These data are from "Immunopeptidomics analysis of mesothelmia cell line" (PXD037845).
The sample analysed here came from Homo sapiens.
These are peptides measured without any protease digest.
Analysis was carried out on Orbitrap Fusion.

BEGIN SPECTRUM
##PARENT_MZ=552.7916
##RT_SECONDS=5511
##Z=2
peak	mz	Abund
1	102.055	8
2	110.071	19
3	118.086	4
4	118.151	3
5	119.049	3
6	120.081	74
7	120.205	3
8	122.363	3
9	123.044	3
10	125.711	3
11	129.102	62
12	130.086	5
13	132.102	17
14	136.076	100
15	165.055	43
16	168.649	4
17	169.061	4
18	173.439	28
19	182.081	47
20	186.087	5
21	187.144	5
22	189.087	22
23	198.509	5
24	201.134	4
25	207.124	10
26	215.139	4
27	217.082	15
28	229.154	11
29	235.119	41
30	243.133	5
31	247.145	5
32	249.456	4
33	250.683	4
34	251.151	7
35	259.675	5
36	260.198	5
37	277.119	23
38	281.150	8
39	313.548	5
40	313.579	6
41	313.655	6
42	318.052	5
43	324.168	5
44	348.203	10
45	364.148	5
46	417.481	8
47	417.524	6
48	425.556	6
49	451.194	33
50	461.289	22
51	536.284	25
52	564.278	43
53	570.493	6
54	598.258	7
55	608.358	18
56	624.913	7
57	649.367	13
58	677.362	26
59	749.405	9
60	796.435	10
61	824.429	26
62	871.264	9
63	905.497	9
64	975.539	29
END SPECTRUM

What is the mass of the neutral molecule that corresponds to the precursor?
1103.569 Da, obtained as 2 × (m/z − 1.00728).

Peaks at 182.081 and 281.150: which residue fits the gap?
For a gap of 99.069, the match is valine (V), with residue mass 99.068.

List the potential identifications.
SEPHLIFVY
Reliability: almost certain, 99%
Also possible: -

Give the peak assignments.
immonium E	102.06
immonium H	110.07
immonium F	120.08
immonium Y	136.08
y1	182.08
a2	189.09
internal PH-CO	207.12
b2	217.08
internal PH	235.12
internal FV	247.15
internal HL	251.15
y2	281.15
internal PHL	348.20
b4	451.19
internal PHLI	461.29
a5	536.28
b5	564.28
internal PHLIF	608.36
a6	649.37
b6	677.36
a7	796.44
b7	824.43